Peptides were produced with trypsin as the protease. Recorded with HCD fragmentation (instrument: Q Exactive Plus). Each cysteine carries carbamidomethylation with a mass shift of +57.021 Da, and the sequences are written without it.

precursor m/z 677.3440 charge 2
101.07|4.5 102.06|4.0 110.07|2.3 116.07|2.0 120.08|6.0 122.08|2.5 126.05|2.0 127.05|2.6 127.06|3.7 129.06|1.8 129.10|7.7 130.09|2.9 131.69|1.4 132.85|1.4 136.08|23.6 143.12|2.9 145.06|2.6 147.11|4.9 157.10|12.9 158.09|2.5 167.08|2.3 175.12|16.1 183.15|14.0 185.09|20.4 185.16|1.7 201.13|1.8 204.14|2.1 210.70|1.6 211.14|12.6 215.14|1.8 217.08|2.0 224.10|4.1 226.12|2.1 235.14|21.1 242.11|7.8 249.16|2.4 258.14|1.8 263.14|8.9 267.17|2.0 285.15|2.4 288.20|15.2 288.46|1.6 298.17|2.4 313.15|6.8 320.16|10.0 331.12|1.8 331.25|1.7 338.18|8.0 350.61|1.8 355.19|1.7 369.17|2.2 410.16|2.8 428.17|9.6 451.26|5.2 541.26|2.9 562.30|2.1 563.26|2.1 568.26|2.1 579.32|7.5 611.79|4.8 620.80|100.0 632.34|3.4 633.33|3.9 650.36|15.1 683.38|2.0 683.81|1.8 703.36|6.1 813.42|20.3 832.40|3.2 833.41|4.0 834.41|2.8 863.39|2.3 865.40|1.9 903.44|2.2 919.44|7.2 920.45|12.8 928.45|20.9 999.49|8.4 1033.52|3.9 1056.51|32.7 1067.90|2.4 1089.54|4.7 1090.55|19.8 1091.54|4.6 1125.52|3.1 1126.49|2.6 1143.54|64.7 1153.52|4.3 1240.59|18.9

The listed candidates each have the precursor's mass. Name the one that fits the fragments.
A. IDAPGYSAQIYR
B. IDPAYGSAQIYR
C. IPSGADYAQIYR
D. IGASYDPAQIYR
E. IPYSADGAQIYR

The answer is C.

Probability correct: 99%
Explained peaks:
ion	m/z
y1	175.12
y2	338.18
y3	451.26
y4	579.32
y5	650.36
y6	813.42
y7	928.45
y8	999.49
y9	1056.51
y10	1143.54
y11	1240.59
y11++	620.80
b2	211.14
b3	298.17
b4	355.19
b6	541.26
y1-NH3	158.09
y4-NH3	562.30
y5-NH3	633.33
y10-H2O	1125.52
y10-H2O++	563.26
y11-H2O++	611.79
a2	183.15
int. SG-H2O	127.05
int. GA	129.06
int. SG	145.06
int. PS-CO	157.10
int. PS-H2O	167.08
int. PS	185.09
int. PSG-H2O	224.10
int. PSG	242.11
int. PSGA	313.15
int. SGAD	331.12
int. PSGAD	428.17
immonium Q	101.07
immonium Y	136.08